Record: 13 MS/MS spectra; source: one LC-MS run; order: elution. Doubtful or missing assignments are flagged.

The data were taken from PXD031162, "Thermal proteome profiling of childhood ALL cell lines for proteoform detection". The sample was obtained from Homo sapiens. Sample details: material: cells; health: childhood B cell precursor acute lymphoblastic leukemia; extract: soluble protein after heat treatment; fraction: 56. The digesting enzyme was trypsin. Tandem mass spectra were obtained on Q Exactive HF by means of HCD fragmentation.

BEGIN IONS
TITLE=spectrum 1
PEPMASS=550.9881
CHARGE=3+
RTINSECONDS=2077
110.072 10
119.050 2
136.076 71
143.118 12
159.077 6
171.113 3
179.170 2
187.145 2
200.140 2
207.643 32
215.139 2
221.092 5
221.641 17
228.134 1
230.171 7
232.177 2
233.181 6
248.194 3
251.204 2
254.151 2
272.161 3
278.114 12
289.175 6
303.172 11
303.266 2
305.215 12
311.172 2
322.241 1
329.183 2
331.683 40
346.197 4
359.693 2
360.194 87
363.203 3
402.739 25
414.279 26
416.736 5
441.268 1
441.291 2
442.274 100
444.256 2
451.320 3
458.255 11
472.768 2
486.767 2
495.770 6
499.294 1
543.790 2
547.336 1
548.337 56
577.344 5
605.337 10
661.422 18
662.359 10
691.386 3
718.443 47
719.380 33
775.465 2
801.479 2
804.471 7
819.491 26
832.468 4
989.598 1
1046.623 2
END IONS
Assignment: [+304.2071]-HYGGLTGLN[-17.0265]K[+304.2071]
Estimated confidence: likely
Not ruled out: nothing close
Matched peaks: 110.072 -> imm H, 136.076 -> imm Y, 143.118 -> internal-GL-CO, 159.077 -> internal-TG, 171.113 -> internal-GL, 187.145 -> internal-LT-CO, 215.139 -> internal-LT, 221.092 -> internal-YG, 221.641 -> b1++, 228.134 -> internal-GGL, 254.151 -> internal-GLT-H2O, 272.161 -> internal-GLT, 278.114 -> internal-YGG, 303.172 -> b2++, 305.215 -> whole tag, 329.183 -> internal-GGLT, 331.683 -> b3++, 360.194 -> b4++, 414.279 -> a1, 416.736 -> b5++, 442.274 -> b1, 451.320 -> y1, 458.255 -> b6-H2O++, 486.767 -> b7-H2O++, 495.770 -> b7++, 548.337 -> y2, 577.344 -> a2, 605.337 -> b2, 661.422 -> y3, 662.359 -> b3, 691.386 -> a4, 718.443 -> y4, 719.380 -> b4, 801.479 -> y5-H2O, 804.471 -> a5, 819.491 -> y5, 832.468 -> b5, 989.598 -> y7, 1046.623 -> y8

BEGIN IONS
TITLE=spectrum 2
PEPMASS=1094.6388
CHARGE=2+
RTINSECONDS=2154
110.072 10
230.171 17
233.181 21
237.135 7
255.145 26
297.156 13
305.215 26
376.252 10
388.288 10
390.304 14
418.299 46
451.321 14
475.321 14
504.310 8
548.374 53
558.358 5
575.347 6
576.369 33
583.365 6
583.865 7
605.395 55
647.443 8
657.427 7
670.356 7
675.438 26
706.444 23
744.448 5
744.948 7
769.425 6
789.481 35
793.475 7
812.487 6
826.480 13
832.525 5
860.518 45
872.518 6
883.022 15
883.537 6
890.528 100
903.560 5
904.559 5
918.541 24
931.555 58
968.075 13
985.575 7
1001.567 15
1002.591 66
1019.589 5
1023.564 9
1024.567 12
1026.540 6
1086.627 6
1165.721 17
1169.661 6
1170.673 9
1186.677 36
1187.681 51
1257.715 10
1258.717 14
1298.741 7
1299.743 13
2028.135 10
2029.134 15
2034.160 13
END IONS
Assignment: [+304.2071]-LGTVNAAAPAQPSTGPK[+304.2071]
Estimated confidence: near certain
Not ruled out: nothing close
Order not fixed by the main ion series: P9-A10
Matched peaks: 297.156 -> internal-PAQ, 305.215 -> whole tag, 390.304 -> a1, 418.299 -> b1, 451.321 -> y1, 475.321 -> b2, 548.374 -> y2, 558.358 -> b3-H2O, 576.369 -> b3, 605.395 -> y3, 647.443 -> a4, 657.427 -> b4-H2O, 675.438 -> b4, 706.444 -> y4, 789.481 -> b5, 793.475 -> y5, 832.525 -> a6, 860.518 -> b6, 872.518 -> y6-H2O, 890.528 -> y6, 903.560 -> a7, 904.559 -> a7 iso1, 931.555 -> b7, 1001.567 -> y7-NH3, 1002.591 -> b8, 1169.661 -> y9-NH3, 1170.673 -> b10, 1186.677 -> y9, 1187.681 -> y9 iso1, 1257.715 -> y10, 1258.717 -> y10 iso1, 1298.741 -> b11

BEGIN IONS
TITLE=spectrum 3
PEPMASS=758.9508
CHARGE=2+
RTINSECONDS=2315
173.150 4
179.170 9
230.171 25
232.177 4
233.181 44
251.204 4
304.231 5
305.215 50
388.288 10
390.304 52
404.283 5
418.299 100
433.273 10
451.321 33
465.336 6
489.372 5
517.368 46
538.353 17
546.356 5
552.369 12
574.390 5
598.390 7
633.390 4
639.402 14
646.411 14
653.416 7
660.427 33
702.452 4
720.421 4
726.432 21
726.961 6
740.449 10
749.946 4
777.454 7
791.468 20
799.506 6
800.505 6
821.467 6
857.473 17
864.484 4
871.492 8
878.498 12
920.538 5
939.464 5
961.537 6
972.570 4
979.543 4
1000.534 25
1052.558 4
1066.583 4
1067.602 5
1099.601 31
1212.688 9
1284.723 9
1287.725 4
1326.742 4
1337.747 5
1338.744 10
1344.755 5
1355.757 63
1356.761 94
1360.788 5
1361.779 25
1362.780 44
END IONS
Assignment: [+304.2071]-IVE[+14.0157]MSTSK[+304.2071]
Estimated confidence: very likely
Not ruled out: nothing close
Order not fixed by the main ion series: none
Matched peaks: 305.215 -> whole tag, 390.304 -> a1, 418.299 -> b1, 451.321 -> y1, 489.372 -> a2, 517.368 -> b2, 538.353 -> y2, 639.402 -> y3, 660.427 -> b3, 726.432 -> y4, 749.946 -> precursor-H2O++, 791.468 -> b4, 857.473 -> y5, 878.498 -> b5, 961.537 -> b6-H2O, 979.543 -> b6, 1000.534 -> y6, 1066.583 -> b7, 1099.601 -> y7

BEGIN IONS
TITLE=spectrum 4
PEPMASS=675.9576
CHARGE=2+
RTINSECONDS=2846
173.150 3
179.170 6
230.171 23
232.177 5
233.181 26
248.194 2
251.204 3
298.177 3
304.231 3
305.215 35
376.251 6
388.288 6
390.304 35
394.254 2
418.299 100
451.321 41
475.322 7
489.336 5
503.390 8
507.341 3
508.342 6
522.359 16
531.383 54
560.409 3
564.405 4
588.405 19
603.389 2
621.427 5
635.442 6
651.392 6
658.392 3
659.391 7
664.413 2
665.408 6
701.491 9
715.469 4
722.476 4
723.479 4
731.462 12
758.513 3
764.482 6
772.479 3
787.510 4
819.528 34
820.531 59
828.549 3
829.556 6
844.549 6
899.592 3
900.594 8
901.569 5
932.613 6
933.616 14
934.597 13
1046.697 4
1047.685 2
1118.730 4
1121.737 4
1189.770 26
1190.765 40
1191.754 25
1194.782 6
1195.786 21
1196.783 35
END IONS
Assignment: [+304.2071]-LLPSLAK[+304.2071] as its M+1 isotope
Estimated confidence: near certain
Not ruled out: nothing close
Order not fixed by the main ion series: none
Matched peaks: 298.177 -> internal-LPS, 305.215 -> whole tag, 390.304 -> a1, 418.299 -> b1, 451.321 -> y1, 503.390 -> a2, 522.359 -> y2, 531.383 -> b2, 635.442 -> y3, 715.469 -> b4, 722.476 -> y4, 723.479 -> y4 iso1, 819.528 -> y5, 820.531 -> y5 iso1, 828.549 -> b5, 829.556 -> b5 iso1, 899.592 -> b6, 900.594 -> b6 iso1, 932.613 -> y6, 933.616 -> y6 iso1

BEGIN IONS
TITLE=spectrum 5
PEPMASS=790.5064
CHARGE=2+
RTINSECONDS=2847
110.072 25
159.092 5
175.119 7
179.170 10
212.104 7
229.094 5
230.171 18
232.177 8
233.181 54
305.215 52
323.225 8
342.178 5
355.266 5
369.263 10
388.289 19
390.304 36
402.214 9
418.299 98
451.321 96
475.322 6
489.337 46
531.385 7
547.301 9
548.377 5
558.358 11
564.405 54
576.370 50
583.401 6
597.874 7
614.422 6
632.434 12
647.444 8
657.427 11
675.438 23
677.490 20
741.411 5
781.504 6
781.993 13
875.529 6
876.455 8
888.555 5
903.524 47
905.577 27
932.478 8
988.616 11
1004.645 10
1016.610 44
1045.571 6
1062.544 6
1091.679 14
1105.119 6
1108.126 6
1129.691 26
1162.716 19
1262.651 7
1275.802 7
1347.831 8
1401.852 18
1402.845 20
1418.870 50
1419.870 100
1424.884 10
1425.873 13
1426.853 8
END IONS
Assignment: [+304.2071]-LASVNNLLK[+304.2071]
Estimated confidence: near certain
Not ruled out: nothing close
Order not fixed by the main ion series: none
Matched peaks: 229.094 -> internal-NN, 305.215 -> whole tag, 342.178 -> internal-NNL, 390.304 -> a1, 418.299 -> b1, 451.321 -> y1, 489.337 -> b2, 548.377 -> a3, 558.358 -> b3-H2O, 564.405 -> y2, 576.370 -> b3, 647.444 -> a4, 657.427 -> b4-H2O, 675.438 -> b4, 677.490 -> y3, 781.504 -> precursor-H2O++, 781.993 -> precursor-NH3++, 875.529 -> a6, 888.555 -> y5-NH3, 903.524 -> b6, 905.577 -> y5, 988.616 -> a7, 1004.645 -> y6, 1016.610 -> b7, 1091.679 -> y7, 1129.691 -> b8, 1162.716 -> y8

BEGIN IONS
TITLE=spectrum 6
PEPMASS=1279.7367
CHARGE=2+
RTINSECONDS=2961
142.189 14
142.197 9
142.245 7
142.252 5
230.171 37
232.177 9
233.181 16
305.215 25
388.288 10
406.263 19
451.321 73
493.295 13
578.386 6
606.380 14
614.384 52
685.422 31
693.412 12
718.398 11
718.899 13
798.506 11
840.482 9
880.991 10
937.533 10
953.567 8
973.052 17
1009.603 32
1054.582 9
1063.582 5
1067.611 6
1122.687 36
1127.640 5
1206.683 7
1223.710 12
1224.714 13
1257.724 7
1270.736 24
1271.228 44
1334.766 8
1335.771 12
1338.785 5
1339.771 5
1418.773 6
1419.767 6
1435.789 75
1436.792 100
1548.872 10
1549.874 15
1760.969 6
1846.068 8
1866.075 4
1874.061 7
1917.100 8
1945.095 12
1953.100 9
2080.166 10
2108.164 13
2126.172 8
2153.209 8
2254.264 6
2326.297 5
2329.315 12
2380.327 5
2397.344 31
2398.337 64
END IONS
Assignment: unassigned

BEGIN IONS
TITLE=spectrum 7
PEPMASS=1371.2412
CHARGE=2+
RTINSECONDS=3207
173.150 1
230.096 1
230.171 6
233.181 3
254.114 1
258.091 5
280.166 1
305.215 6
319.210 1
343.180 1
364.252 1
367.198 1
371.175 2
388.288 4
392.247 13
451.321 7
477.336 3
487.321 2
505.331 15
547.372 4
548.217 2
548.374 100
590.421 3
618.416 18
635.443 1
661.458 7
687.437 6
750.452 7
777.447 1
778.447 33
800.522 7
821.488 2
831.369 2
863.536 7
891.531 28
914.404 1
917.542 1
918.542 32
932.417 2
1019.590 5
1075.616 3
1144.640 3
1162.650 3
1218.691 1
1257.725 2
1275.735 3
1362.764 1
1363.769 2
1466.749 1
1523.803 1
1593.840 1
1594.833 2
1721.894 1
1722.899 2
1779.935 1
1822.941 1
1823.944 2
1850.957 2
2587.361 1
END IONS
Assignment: [+304.2071]-SLLC[+57.0215]LPSSISC[+57.0215]AQTPC[+57.0215]IPK[+304.2071] as its M+1 isotope
Estimated confidence: near certain
Not ruled out: nothing close
Order not fixed by the main ion series: P6-S7
Matched peaks: 230.096 -> internal-PC[+57.0215]-CO, 258.091 -> internal-PC[+57.0215], 305.215 -> whole tag, 364.252 -> a1, 371.175 -> internal-C[+57.0215]LP, 392.247 -> b1, 451.321 -> y1, 477.336 -> a2, 487.321 -> b2-H2O, 505.331 -> b2, 548.374 -> y2, 590.421 -> a3, 618.416 -> b3, 661.458 -> y3, 750.452 -> a4, 778.447 -> b4, 821.488 -> y4, 863.536 -> a5, 891.531 -> b5, 918.542 -> y5, 1019.590 -> y6, 1075.616 -> b7, 1144.640 -> b8-H2O, 1162.650 -> b8, 1218.691 -> y8, 1257.725 -> b9-H2O, 1275.735 -> b9, 1362.764 -> b10, 1363.769 -> b10 iso1, 1593.840 -> b12, 1594.833 -> b12 iso1, 1721.894 -> b13, 1722.899 -> b13 iso1, 1822.941 -> b14, 1823.944 -> b14 iso1

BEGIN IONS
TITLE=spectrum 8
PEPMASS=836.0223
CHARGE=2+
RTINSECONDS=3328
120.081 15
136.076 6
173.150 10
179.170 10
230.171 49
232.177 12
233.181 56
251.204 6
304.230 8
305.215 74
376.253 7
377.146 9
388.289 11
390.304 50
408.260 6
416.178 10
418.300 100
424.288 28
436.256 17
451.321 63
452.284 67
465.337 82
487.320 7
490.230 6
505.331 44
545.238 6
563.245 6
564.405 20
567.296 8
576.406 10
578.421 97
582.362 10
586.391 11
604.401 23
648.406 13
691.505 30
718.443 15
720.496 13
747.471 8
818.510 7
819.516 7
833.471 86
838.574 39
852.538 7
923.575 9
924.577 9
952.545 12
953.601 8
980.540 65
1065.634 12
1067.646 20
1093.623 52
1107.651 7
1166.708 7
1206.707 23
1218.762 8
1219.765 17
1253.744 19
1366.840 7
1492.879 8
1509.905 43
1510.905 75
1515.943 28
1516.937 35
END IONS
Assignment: none found

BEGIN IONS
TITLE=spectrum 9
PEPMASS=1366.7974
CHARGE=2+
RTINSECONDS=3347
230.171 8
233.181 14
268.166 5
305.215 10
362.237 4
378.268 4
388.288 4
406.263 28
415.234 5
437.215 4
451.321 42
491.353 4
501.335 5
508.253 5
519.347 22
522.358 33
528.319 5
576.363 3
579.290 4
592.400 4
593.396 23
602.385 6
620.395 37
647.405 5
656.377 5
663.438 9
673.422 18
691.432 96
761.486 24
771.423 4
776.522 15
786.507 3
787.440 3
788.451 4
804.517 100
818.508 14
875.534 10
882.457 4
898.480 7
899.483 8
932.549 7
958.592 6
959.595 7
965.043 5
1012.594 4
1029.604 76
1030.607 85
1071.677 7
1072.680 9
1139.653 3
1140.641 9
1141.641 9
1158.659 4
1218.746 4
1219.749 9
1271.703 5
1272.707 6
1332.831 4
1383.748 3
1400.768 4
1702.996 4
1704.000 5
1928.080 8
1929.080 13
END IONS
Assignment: [+304.2071]-TLTALPGLFLQ[+0.9840]NQPGGGPAAAK[+304.2071] as its M+1 isotope
Estimated confidence: toss-up
Not ruled out: [+304.2071]-TLTALPGLFLQN[+0.9840]QPGGGPAAAK[+304.2071] as its M+1 isotope [long shot]; [+304.2071]-TLTALPGLFLQNQ[+0.9840]PGGGPAAAK[+304.2071] as its M+1 isotope [long shot]
Matched peaks under the best match: 268.166 -> internal-LPG, 305.215 -> whole tag, 378.268 -> a1, 406.263 -> b1, 415.234 -> internal-PGLF, 437.215 -> internal-PGGGPA, 451.321 -> y1, 491.353 -> a2, 501.335 -> b2-H2O, 519.347 -> b2, 522.358 -> y2, 528.319 -> internal-PGLFL, 576.363 -> y3-NH3, 592.400 -> a3, 593.396 -> y3, 602.385 -> b3-H2O, 620.395 -> b3, 647.405 -> y4-NH3, 663.438 -> a4, 673.422 -> b4-H2O, 691.432 -> b4, 761.486 -> y5, 776.522 -> a5, 786.507 -> b5-H2O, 804.517 -> b5, 818.508 -> y6, 875.534 -> y7, 932.549 -> y8, 958.592 -> b7, 959.595 -> b7 iso1, 1029.604 -> y9, 1030.607 -> y9 iso1, 1071.677 -> b8, 1072.680 -> b8 iso1, 1140.641 -> y10-NH3, 1141.641 -> y10-NH3 iso1, 1218.746 -> b9, 1219.749 -> b9 iso1, 1271.703 -> y11, 1272.707 -> y11 iso1

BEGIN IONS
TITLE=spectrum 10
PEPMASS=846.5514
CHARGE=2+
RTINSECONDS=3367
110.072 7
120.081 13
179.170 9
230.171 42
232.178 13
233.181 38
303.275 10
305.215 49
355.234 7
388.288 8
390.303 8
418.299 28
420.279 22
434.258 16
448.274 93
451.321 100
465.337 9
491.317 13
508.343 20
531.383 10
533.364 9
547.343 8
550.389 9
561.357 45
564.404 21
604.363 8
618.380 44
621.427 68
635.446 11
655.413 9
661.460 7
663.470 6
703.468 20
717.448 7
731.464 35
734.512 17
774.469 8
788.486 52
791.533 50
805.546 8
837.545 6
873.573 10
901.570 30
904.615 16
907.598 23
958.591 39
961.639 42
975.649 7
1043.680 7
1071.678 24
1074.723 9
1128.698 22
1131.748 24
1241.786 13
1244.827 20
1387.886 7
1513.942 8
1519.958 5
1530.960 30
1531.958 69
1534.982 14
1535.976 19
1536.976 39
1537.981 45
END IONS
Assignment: [+304.2071]-E[+14.0157]LGLGLGLGLK[+304.2071]
Estimated confidence: very likely
Not ruled out: nothing close
Order not fixed by the main ion series: none
Matched peaks: 305.215 -> whole tag, 420.279 -> a1, 448.274 -> b1, 451.321 -> y1, 533.364 -> a2, 561.357 -> b2, 564.404 -> y2, 618.380 -> b3, 621.427 -> y3, 703.468 -> a4, 731.464 -> b4, 734.512 -> y4, 788.486 -> b5, 791.533 -> y5, 837.545 -> precursor-H2O++, 873.573 -> a6, 901.570 -> b6, 904.615 -> y6, 958.591 -> b7, 961.639 -> y7, 1043.680 -> a8, 1071.678 -> b8, 1074.723 -> y8, 1128.698 -> b9, 1131.748 -> y9, 1241.786 -> b10, 1244.827 -> y10

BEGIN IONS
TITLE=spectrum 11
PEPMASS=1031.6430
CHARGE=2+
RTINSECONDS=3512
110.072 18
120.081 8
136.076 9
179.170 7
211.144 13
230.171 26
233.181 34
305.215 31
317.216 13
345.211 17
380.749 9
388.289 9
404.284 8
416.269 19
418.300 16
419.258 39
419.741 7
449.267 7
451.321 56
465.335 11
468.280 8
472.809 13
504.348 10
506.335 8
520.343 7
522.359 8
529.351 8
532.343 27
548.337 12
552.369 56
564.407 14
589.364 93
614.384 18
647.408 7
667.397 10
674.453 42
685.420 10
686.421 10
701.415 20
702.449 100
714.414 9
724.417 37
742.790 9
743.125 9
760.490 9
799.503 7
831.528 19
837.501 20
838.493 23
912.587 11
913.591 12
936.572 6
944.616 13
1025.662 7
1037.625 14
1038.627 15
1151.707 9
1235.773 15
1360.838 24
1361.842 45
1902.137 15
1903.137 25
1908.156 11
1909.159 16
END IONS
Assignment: no confident match

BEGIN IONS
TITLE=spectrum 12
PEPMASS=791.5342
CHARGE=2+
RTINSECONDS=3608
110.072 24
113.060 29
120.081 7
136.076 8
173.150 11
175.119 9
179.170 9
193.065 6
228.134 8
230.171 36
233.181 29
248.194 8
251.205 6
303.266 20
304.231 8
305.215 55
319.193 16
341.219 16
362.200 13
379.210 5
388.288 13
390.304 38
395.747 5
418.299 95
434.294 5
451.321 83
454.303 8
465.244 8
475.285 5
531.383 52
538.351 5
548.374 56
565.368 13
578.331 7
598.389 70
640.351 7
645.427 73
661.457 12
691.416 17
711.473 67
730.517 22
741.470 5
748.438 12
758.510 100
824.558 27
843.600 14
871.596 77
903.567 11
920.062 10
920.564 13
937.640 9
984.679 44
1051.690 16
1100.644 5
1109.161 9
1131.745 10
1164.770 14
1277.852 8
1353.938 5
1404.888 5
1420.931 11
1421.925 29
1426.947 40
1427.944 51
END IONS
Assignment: [+304.2071]-LLNLILFK[+304.2071]
Estimated confidence: near certain
Not ruled out: nothing close
Order not fixed by the main ion series: none
Matched peaks: 120.081 -> imm F, 228.134 -> internal-LN, 305.215 -> whole tag, 341.219 -> internal-LNL, 390.304 -> a1, 418.299 -> b1, 434.294 -> y1-NH3, 451.321 -> y1, 454.303 -> internal-LNLI, 531.383 -> b2, 598.389 -> y2, 645.427 -> b3, 711.473 -> y3, 730.517 -> a4, 758.510 -> b4, 824.558 -> y4, 843.600 -> a5, 871.596 -> b5, 937.640 -> y5, 984.679 -> b6, 1051.690 -> y6, 1131.745 -> b7, 1164.770 -> y7

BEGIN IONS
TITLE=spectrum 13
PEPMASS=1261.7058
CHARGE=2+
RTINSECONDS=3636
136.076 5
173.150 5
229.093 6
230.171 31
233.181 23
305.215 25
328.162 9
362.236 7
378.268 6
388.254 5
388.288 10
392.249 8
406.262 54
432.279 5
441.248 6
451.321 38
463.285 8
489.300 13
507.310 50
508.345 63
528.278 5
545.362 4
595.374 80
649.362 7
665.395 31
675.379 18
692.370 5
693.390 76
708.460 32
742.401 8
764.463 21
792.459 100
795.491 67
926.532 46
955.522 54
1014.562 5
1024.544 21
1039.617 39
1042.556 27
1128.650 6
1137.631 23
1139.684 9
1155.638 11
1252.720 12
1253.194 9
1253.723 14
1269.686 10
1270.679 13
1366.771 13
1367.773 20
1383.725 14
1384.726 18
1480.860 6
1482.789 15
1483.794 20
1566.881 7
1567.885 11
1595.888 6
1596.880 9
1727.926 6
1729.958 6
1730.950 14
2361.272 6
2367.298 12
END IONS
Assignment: [+304.2071]-TTWVYSINNVLMSLSGK[+304.2071] as its M+1 isotope
Estimated confidence: near certain
Not ruled out: nothing close
Order not fixed by the main ion series: none
Matched peaks: 136.076 -> imm Y, 229.093 -> internal-NN, 305.215 -> whole tag, 328.162 -> internal-NNV, 378.268 -> a1, 406.262 -> b1, 441.248 -> internal-INNV, 451.321 -> y1, 489.300 -> b2-H2O, 507.310 -> b2, 508.345 -> y2, 595.374 -> y3, 665.395 -> a3, 675.379 -> b3-H2O, 693.390 -> b3, 708.460 -> y4, 764.463 -> a4, 792.459 -> b4, 795.491 -> y5, 926.532 -> y6, 955.522 -> b5, 1014.562 -> a6, 1024.544 -> b6-H2O, 1039.617 -> y7, 1042.556 -> b6, 1137.631 -> b7-H2O, 1155.638 -> b7, 1252.720 -> y9, 1253.723 -> y9 iso1, 1269.686 -> b8, 1270.679 -> b8 iso1, 1366.771 -> y10, 1367.773 -> y10 iso1, 1383.725 -> b9, 1384.726 -> b9 iso1, 1482.789 -> b10, 1483.794 -> b10 iso1, 1566.881 -> y12, 1567.885 -> a11, 1595.888 -> b11, 1596.880 -> b11 iso1, 1729.958 -> y13, 1730.950 -> y13 iso1